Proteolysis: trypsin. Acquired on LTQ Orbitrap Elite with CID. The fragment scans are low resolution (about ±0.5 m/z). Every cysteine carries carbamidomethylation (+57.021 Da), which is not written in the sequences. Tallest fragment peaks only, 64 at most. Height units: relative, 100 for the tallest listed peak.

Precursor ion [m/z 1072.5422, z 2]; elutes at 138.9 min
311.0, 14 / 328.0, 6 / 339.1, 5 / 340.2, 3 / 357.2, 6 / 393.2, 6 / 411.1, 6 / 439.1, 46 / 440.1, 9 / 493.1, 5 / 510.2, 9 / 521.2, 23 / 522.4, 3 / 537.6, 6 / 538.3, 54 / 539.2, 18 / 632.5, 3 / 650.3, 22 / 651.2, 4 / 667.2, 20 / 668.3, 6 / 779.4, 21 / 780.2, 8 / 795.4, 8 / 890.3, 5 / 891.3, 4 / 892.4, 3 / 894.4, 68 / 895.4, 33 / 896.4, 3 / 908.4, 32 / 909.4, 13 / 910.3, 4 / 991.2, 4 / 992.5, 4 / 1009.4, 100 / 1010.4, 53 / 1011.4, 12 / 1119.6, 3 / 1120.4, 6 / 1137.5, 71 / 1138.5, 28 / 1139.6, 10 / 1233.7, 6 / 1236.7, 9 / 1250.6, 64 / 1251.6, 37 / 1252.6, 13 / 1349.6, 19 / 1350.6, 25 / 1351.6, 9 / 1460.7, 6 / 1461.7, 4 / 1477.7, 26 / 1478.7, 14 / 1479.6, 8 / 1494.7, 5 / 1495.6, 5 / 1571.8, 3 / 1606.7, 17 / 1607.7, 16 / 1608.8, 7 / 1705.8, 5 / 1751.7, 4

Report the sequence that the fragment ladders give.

The precursor is at m/z 1072.5422, its charge is 2+, and its neutral mass is 2143.070 Da.

y ladder as read from the C-terminus, with water plus a proton (19.018) as the base:
y ion 393.2: +374.2 = a gap of unknown composition
y ion 521.2: +128.0 = K/Q
y ion 779.4: +258.2 = a gap consistent with E + E
y ion 908.4: +129.0 = E
y ion 1009.4: +101.0 = T
y ion 1137.5: +128.1 = K/Q
y ion 1250.6: +113.1 = L/I
y ion 1349.6: +99.0 = V
y ion 1477.7: +128.1 = K/Q
y ion 1705.8: +228.1 = a gap (could be D + L/I, or E + V, or M + P, or N + N, in either order)
The gap from the last y ion to the whole peptide (MH+) is 438.3, which corresponds to a gap of unknown composition

b-ion ladder, read starting at the N-terminus, from a single proton (1.007):
b ion 311.0: +310.0 = a gap (could be F + Y, or M(+15.99) + Y, in either order)
b ion 439.1: +128.1 = K/Q
b ion 538.3: +99.2 = V
b ion 667.2: +128.9 = E
b ion 795.4: +128.2 = K/Q
b ion 894.4: +99.0 = V
b ion 1236.7: +342.3 = a gap (could be R + W, in either order)
b ion 1494.7: +258.0 = a gap consistent with E + E
b ion 1751.7: +257.0 = a gap (could be A + W, or C(+57.02) + P, or E + K/Q, or R + T, in either order)
What remains between the final b ion and the whole peptide (MH+, less water)? 374.4 = a gap of unknown composition

The complement of y 779.4 lies 129.0 from b 1494.7: E
The complement of y 521.2 lies 129.2 from b 1494.7: E

Combined: [gap 310.0](K/Q)VE(K/Q)VL(K/Q)TEEE(K/Q)[gap 374.2]. These steps give only the mass of each gap. L = Leu or Ile.

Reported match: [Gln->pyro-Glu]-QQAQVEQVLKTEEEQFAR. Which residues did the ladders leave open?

[Gln->pyro-Glu]-QQA weighs 310.128, for the gap of 310.0.
FAR weighs 374.207, for the gap of 374.2.
Peptide mass: 2143.055 Da (calculated).

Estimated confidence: 99%
Annotated peaks: b3 311.0; y3 393.2; a4 411.1; b4 439.1; b4 isotope 440.1; a5 510.2; y4 521.2; y4 isotope 522.4; b5 538.3; b5 isotope 539.2; y5 or b6-NH3 650.3; b6 667.2; b6 isotope 668.3; y6 779.4; y6 isotope 780.2; b7 795.4; y7-H2O 890.3; b8 894.4; b8 isotope 895.4; y7 908.4; y7 isotope 909.4; y8-NH3 992.5; y8 1009.4; y8 isotope 1010.4; y9-H2O 1119.6; y9-NH3 1120.4; y9 1137.5; y9 isotope 1138.5; b11 1236.7; y10 1250.6; y10 isotope 1251.6; y11 1349.6; y12-NH3 1460.7; y12-NH3 isotope 1461.7; y12 1477.7; y12 isotope 1478.7; b13 1494.7; b13 isotope 1495.6; y13 or b14-NH3 1606.7; y14 1705.8; b15 1751.7